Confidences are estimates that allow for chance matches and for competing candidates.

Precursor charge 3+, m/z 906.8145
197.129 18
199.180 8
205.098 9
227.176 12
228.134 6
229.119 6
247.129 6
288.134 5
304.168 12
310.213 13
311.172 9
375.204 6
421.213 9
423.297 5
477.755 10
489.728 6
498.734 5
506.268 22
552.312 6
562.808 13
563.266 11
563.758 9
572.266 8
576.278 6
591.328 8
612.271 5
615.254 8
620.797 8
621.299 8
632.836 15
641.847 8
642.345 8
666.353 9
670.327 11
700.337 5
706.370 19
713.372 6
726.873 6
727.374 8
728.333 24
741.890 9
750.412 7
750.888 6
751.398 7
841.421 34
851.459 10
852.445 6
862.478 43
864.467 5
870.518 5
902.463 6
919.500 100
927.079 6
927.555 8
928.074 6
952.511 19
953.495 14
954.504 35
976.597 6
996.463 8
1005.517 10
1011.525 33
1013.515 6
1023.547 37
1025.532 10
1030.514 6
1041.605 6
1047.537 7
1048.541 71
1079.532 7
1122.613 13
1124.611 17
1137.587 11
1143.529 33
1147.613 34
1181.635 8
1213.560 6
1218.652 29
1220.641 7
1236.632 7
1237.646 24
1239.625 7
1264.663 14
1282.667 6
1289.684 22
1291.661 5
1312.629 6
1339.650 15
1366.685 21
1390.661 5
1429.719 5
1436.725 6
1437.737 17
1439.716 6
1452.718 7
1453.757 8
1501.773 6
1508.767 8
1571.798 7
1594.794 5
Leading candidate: HYDAGALLLGLGTFAAVEGPVNTYLR, high
Mods: none; Chemical formula: C125H192N32O36; Share of listed intensity explained: 57%; Bond coverage: 16 of 25; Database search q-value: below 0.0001; Protein match: Uncharacterized protein (Esi_0211_0025, D7FR78); Organism: Ectocarpus siliculosus
Explained peaks: 552.312 y4; 666.353 y5 +N; 862.478 y7 +PV; 919.500 y8 +G; 1048.541 y9 +E; 1147.613 y10 +V; 1218.652 y11 +A; 1289.684 y12 +A; 1436.725 y13 +F; 1594.794 y15 +GT; 615.254 b6; 728.333 b7 +L; 841.421 b8 +L; 421.213 b8^2+; 954.504 b9 +L; 477.755 b9^2+; 1011.525 b10 +G; 506.268 b10^2+; 1124.611 b11 +L; 562.808 b11^2+; 1181.635 b12 +G; 591.328 b12^2+; 1282.667 b13 +T; 641.847 b13^2+; 1429.719 b14 +F; 750.888 b15^2+ +A; 1571.798 b16 +A; 902.463 y8-NH3; 1030.514 y9-H2O; 1264.663 b13-H2O; 632.836 b13-H2O^2+; 706.370 b14-H2O^2+; 741.890 b15-H2O^2+; 700.337 a7; 197.129 internal PV; 199.180 internal LL-CO; 227.176 internal LL; 228.134 internal GLG; 229.119 internal VE; 311.172 internal PVN; 642.345 b13^2+ 13C
Further peaks fit a co-eluting peptide: FGVAAEDVATTAYEIVR [z=2] - 205.098 b2; 304.168 b3; 375.204 b4; 750.412 y6; 851.459 y7; 952.511 y8; 1023.547 y9; 1122.613 y10; 1237.646 y11; 1366.685 y12; 1508.767 y14

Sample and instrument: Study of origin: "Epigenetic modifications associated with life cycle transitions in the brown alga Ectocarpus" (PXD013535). The sample derives from Ectocarpus siliculosus. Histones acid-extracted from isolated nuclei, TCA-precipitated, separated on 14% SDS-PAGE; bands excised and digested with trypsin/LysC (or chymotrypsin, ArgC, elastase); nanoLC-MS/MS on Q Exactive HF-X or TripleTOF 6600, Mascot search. The sample: strain: Ec32; material: histones from isolated nuclei; extract: acid-extracted histones, SDS-PAGE gel band, protease digest. Proteolytic enzyme: trypsin. Fragment spectra were generated by HCD and measured on Q Exactive HF-X.